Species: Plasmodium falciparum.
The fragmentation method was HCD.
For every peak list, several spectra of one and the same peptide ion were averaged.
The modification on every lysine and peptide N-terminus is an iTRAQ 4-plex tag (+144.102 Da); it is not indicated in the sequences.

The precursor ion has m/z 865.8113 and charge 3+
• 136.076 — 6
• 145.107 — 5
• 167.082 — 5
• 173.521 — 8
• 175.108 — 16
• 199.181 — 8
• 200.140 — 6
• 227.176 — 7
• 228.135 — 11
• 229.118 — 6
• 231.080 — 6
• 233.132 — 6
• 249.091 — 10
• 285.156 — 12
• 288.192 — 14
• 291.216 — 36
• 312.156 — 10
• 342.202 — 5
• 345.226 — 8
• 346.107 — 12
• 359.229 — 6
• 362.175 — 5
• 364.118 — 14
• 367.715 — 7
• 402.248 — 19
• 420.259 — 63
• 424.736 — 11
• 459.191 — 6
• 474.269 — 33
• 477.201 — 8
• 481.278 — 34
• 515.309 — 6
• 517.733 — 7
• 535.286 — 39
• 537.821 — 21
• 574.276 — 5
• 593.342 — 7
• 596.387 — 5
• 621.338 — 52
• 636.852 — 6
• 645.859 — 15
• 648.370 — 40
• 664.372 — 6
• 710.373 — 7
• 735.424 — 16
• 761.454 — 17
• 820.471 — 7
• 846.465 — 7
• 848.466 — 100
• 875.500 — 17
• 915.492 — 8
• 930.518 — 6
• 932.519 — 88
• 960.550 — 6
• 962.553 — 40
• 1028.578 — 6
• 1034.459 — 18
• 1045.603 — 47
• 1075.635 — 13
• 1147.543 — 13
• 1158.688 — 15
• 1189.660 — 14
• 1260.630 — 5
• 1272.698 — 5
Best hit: TVEFLNLIDTM(ox)ILGNLLDEK (99%)
Formula: C111[13C]6H195N25[15N]2O36S
Monoisotopic mass: 2594.4121 Da
Share of listed intensity explained: 69%
Bond coverage: 14 of 19
What each peak is:
mz,ion
291.22,y1
420.26,y2
535.29,y3
648.37,y4
761.45,y5
875.50,y6
932.52,y7
1045.60,y8
1158.69,y9
345.23,b2
474.27,b3
621.34,b4
848.47,b6
1189.66,b9
402.25,y2-H2O
915.49,y7-NH3
1028.58,y8-NH3
1272.70,b10-H2O
593.34,a4
820.47,a6
199.18,int. LI-CO
200.14,int. LN-CO
227.18,int. LI
228.14,int. LN
229.12,int. VE
231.08,int. TM(ox)-H2O
249.09,int. TM(ox)
285.16,int. LGN
342.20,int. LID
346.11,int. DTM(ox)-H2O
362.18,int. TM(ox)I
364.12,int. DTM(ox)
477.20,int. IDTM(ox)
145.11,tag ion